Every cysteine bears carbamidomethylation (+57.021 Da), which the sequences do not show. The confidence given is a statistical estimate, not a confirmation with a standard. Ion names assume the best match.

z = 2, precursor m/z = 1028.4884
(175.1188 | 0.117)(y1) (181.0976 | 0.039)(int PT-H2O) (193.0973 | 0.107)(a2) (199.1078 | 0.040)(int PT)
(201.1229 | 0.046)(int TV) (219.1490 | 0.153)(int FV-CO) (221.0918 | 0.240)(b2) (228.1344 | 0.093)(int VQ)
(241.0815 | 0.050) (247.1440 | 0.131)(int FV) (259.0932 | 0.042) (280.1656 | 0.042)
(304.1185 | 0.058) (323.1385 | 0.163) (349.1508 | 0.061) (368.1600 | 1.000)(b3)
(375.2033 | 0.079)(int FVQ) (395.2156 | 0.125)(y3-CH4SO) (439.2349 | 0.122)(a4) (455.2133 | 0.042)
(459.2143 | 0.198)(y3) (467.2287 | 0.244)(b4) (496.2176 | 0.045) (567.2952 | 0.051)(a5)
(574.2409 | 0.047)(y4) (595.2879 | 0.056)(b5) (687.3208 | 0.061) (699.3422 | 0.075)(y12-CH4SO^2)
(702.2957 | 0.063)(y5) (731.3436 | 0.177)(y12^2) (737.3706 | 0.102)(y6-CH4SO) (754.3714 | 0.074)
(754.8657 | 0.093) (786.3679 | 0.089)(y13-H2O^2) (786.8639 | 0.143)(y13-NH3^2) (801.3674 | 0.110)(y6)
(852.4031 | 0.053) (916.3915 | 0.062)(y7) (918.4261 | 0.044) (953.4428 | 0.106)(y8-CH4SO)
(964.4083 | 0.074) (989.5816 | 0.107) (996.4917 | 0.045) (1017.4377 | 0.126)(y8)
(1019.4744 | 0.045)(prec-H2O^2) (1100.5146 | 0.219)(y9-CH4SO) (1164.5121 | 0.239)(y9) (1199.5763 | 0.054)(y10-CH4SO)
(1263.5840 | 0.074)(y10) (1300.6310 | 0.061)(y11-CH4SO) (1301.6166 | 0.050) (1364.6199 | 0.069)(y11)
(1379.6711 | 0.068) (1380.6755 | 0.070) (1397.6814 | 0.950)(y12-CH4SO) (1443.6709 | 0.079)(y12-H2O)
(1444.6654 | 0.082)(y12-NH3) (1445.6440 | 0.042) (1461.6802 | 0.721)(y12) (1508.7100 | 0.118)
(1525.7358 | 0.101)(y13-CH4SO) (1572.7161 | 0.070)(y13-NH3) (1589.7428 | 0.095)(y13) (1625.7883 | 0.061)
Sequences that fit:
1) GYFVQPTVFTDVQDHM[Oxidation]R	very strong
Mods: oxidation on M16
Precursor error: +5.0 ppm
Explained intensity: 82%
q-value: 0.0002
Order not fixed by the main ion series: G1-Y2, H15-M16

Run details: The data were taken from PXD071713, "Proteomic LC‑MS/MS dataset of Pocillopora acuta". The sample was prepared from Pocillopora acuta. Recorded for this sample: material: whole larvae (pool of 10); time: planula larva. Peptides were generated by digestion with trypsin. MS instrument: Q Exactive HF | fragmentation: HCD.